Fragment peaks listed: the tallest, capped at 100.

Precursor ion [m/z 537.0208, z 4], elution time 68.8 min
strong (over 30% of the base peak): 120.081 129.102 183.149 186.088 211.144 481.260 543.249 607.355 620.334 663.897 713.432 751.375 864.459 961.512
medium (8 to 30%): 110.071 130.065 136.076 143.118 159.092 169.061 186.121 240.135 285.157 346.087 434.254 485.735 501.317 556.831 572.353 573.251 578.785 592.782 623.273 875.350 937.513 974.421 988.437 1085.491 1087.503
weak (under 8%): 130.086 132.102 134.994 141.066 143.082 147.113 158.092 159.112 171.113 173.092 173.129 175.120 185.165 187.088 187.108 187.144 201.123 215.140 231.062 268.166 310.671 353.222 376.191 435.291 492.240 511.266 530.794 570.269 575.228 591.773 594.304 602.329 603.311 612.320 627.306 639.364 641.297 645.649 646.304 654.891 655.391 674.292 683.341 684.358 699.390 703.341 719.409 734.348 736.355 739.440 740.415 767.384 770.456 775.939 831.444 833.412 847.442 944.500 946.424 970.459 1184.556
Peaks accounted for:
147.113 y1
434.254 y3
620.334 y4
310.671 y4++
751.375 y5
376.191 y5++
864.459 y6
961.512 y7
481.260 y7++
530.794 y8++
703.341 y11++
767.384 y12++
645.649 y16+++
683.341 y17+++
211.144 b2
268.166 b3
511.266 b5
612.320 b6
740.415 b7
970.459 b9
485.735 b9++
1085.491 b10
543.249 b10++
1184.556 b11
592.782 b11++
129.102 y1-H2O
130.086 y1-NH3
603.311 y4-NH3
734.348 y5-NH3
594.304 b6-H2O
183.149 a2
143.118 internal LG-CO
171.113 internal LG
231.062 internal DD
346.087 internal DDD
159.092 immonium W
Best hit: PLGGWTKDDDVPLMWRMK - 0.99
Modifications: none
Formula: C97H149N25O26S2
Calculated monoisotopic mass: 2144.0547 Da
Mass error: -0.3 ppm
Intensity explained: 49%
Bonds covered: 14 of 17
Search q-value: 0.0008

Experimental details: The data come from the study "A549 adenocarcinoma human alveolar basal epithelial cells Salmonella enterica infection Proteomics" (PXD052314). Species in the dataset: Escherichia coli and Homo sapiens. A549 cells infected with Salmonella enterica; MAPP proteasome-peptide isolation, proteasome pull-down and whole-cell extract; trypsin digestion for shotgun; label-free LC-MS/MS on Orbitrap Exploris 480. Sample details: strain: A549; material: cells. Measurement was carried out with no protease digestion. The fragmentation method was HCD, and the measurements were made on Orbitrap Exploris 480.